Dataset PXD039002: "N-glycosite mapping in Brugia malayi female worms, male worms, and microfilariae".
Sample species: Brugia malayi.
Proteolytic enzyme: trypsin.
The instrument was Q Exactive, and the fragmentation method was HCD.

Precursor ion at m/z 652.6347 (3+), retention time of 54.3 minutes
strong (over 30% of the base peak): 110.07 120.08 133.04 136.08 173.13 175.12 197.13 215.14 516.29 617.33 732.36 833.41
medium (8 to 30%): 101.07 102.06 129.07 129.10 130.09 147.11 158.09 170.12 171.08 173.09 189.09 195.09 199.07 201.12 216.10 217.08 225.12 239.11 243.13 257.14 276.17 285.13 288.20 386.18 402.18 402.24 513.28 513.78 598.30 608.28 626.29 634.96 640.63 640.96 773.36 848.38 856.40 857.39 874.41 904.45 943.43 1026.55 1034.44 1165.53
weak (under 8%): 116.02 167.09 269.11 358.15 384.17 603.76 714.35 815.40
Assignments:
  102.06 a1
  110.07 immonium H
  120.08 immonium F
  133.04 immonium C(cam)
  136.08 immonium Y
  158.09 y1-NH3
  173.09 internal AT
  175.12 y1
  189.09 internal TD-CO
  199.07 internal TD-H2O
  215.14 a2
  216.10 internal TN
  217.08 internal TD
  225.12 b2-H2O
  239.11 internal TH
  243.13 b2
  257.14 internal HF-CO
  285.13 internal HF
  288.20 y2
  384.17 internal YTH-H2O
  386.18 internal THF
  402.18 internal YTH
  402.24 y3
  516.29 y4
  603.76 b10-H2O++
  617.33 y5
  626.29 b5-H2O
  714.35 y6-H2O
  732.36 y6
  773.36 b6-H2O
  815.40 y7-H2O
  833.41 y7
  848.38 y14-H2O++
  857.39 y14++
  874.41 b7-H2O
  904.45 y8
  1034.44 b8-H2O
  1165.53 y10
ID: EIYTHFTC[Carbamidomethyl]ATDTNNIR
Assignment confidence: very high, 99%
Chemical formula: C83H126N24O29S; Theoretical neutral mass: 1954.8843 Da; Cleavages seen: 10 of 15; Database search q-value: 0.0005; Organism: Brugia malayi; Residues the ladder does not order: E1-I2, Y3-F6, T7-C8